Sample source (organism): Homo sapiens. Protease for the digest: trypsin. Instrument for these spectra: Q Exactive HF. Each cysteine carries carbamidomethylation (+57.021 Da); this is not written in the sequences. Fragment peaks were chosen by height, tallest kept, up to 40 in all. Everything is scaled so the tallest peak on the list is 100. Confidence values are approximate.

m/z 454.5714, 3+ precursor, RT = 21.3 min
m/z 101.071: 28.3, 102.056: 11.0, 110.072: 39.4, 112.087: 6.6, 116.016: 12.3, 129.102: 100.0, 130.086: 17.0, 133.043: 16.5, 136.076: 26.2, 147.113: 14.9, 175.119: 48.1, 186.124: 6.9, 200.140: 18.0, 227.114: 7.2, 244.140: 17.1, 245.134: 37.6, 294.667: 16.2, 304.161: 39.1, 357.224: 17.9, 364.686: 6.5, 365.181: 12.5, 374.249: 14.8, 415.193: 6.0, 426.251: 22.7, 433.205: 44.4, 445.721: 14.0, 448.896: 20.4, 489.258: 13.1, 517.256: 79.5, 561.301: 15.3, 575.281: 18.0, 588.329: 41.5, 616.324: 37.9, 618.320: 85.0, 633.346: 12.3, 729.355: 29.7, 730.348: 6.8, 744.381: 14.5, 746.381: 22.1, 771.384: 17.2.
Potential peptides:
- SRICVQGKEER [secure, 99%]
Modifications: only the fixed ones
Chemical formula: C54H96N20O19S
Calculated monoisotopic mass: 1360.6881 Da
Precursor mass error: +3.1 ppm
Bond coverage: 9 of 10
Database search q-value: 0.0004
Species: Homo sapiens
Neutral mass: 1360.692 Da
Peak assignments: y1 = 175.119 | y2 = 304.161 | y3 = 433.205 | y4 = 561.301 | y5 = 618.320 | y6 = 746.381 | b2 = 244.140 | b3 = 357.224 | b4 = 517.256 | b5 = 616.324 | b6 = 744.381 | y3-18 = 415.193 | y6-17 = 729.355 | y6-18^2 = 364.686 | y6-17^2 = 365.181 | b2-17 = 227.114 | a4 = 489.258 | a5 = 588.329 | p-17^3 = 448.896 | internal-GK = 186.124 | immonium Q = 101.071 | immonium E = 102.056 | immonium R-17 = 112.087 | immonium C(cam) = 133.043